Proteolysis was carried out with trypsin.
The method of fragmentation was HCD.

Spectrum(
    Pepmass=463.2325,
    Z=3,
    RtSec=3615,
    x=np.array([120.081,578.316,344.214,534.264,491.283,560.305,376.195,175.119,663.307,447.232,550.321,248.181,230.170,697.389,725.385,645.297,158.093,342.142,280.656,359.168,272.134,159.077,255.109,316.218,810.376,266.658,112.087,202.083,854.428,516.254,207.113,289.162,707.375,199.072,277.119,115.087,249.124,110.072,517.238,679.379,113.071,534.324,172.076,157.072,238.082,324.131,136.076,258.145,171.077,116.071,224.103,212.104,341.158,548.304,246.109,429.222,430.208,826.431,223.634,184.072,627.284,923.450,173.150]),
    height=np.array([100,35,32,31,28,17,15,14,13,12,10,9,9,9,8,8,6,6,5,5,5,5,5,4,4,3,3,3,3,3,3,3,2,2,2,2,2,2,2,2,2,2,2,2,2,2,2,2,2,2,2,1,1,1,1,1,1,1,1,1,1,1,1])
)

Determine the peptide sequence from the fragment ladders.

For the precursor at m/z 463.2325 in charge state 3+, the neutral mass is 1386.676 Da.

y series | from C-terminus | start H2O + H+ (19.018):
y1 175.119: +156.101 = R
y2 289.162: +114.043 = N
y3 376.195: +87.033 = S
y4 447.232: +71.037 = A
y5 534.264: +87.032 = S
y6 663.307: +129.043 = E
y7 810.376: +147.069 = F
Difference between MH+ and the last y ion: 577.31 = an open gap

b series, N-terminal end first, starting from the mass of a proton (1.007):
b1 344.214: +343.207 = N with the terminal +229.16
b2 491.283: +147.069 = F
b3 578.316: +87.033 = S
b4 725.385: +147.069 = F
b5 854.428: +129.043 = E

The peptide comes out as (tmt)-NFSFESASNR, calculated mass 1386.673 Da.

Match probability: 0.99
Assignments: immonium R-NH3 (112.087) | immonium F (120.081) | y1-NH3 (158.093) | int. SA (159.077) | y1 (175.119) | int. SN-H2O (184.072) | int. SN (202.083) | intact tag (230.170) | int. SAS (246.109) | int. FE-CO (249.124) | y2-NH3 (272.134) | int. FE (277.119) | y2 (289.162) | a1 (316.218) | b1 (344.214) | y3-NH3 (359.168) | y3 (376.195) | y4-H2O (429.222) | y4-NH3 (430.208) | y4 (447.232) | b2 (491.283) | y5-H2O (516.254) | y5-NH3 (517.238) | y5 (534.264) | a3 (550.321) | b3-H2O (560.305) | b3 (578.316) | y6-H2O (645.297) | y6 (663.307) | a4 (697.389) | b4-H2O (707.375) | b4 (725.385) | y7 (810.376) | a5 (826.431) | b5 (854.428) | b6-H2O (923.450)